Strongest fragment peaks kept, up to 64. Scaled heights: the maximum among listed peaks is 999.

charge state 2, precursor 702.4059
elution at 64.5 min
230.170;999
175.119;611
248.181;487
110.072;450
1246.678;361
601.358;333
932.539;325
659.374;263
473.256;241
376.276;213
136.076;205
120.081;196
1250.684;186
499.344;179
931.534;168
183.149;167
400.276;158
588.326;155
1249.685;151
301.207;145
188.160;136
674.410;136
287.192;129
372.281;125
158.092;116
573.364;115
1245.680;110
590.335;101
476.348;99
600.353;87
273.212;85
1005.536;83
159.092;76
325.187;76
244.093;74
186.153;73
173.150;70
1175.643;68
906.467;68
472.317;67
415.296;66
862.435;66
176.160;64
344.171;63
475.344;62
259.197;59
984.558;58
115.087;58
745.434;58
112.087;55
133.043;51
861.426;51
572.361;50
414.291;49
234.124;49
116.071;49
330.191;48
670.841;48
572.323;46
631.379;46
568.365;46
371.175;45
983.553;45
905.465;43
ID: [+229.1629]-GIVC[+57.0215]PINFVR, 99%
PTMs: a TMT 6/10/11-plex tag on the N-terminus and carbamidomethylation on C4
Elemental formula: C61[13C]4H107N16[15N]O15S
Taxon: Synechococcus elongatus
Residues the ladder does not order: P5-N7, F8-V9
Peak assignments: 112.09 = immonium R-17; 120.08 = immonium F; 133.04 = immonium C(cam); 158.09 = y1-17; 175.12 = y1; 230.17 = cleaved tag; 259.20 = a1; 287.19 = b1; 325.19 = int. PIN; 371.18 = int. C[+57.0215]PI; 372.28 = a2; 400.28 = b2; 499.34 = b3; 631.38 = a4; 659.37 = b4; 745.43 = y6; 905.47 = y7; 983.55 = b7

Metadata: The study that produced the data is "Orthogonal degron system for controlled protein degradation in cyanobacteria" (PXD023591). The sample was taken from Synechococcus elongatus PCC 7942 = FACHB-805. Sample details: strain: PCC 7942; method: TMT labelling, nanoLC-MS/MS Q Exactive HF-X, HCD DDA; mixed conditions: uninduced, 2 h induced, 4 h induced degron system (3 replicates each). The proteins underwent trypsin digestion.